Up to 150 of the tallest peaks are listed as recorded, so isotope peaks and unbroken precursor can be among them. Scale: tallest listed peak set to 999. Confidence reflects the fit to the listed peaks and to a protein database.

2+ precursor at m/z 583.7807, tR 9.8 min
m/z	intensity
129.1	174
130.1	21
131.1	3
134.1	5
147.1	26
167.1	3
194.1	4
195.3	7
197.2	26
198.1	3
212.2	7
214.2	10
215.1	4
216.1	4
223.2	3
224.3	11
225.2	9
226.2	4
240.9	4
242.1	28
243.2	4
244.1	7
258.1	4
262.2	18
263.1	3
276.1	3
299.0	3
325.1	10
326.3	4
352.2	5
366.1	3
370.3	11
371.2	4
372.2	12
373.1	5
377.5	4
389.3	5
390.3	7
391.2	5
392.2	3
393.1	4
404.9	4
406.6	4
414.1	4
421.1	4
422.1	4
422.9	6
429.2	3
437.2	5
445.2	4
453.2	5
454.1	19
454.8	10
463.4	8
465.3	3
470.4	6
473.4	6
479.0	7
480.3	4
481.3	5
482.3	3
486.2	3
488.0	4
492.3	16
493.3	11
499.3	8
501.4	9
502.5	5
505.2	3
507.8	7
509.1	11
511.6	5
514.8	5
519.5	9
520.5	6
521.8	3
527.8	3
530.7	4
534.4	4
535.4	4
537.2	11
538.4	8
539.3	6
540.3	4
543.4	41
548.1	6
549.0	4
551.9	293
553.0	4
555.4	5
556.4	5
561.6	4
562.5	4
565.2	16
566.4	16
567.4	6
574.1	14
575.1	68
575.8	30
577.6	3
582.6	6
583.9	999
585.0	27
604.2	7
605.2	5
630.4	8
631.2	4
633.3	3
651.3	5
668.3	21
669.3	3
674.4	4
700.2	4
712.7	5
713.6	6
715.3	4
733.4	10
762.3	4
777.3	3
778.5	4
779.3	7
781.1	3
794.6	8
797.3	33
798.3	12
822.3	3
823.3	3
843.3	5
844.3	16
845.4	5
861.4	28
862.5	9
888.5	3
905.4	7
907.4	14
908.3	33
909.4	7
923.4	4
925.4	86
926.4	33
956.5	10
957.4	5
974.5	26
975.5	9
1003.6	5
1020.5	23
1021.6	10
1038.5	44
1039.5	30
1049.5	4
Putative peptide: KIQEMM[Oxidation]QDK, 0.95
Calculated monoisotopic mass: 1165.5471 Da
Precursor mass error: -0.2 ppm
Cleavages seen: 8 of 8
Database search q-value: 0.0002
Species: Ruminiclostridium cellulolyticum
Observed mass: 1165.547 Da
Ion assignments:
129.1: y1-18
147.1: y1
214.2: a2
224.3: b2-18
242.1: b2
244.1: y2-18
262.2: y2
370.3: b3
372.2: y3-18
390.3: y3
499.3: b4
537.2: y4
630.4: b5
668.3: y5
669.3: y5 13C
779.3: y6-18
797.3: y6
798.3: y6 13C
905.4: b7
907.4: y7-18
908.3: y7-17
909.4: y7-17 13C
925.4: y7
926.4: y7 13C
1038.5: y8
1039.5: y8 13C

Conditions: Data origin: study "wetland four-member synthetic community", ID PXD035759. Sample details: organism: Ruminiclostridium cellulolyticum + Desulfovibrio vulgaris + Methanospirillum hungatei + Methanosaeta concilii; strain: H10 + Hildenborough + JF-1 + GP6; material: cells (quad-culture cell pellet); medium: modified VM medium with 10 g/L cellulose. enzyme=trypsin. Fragment spectra were generated by HCD and measured on LTQ Orbitrap Elite. MS2 resolution: low (0.5 m/z tolerance).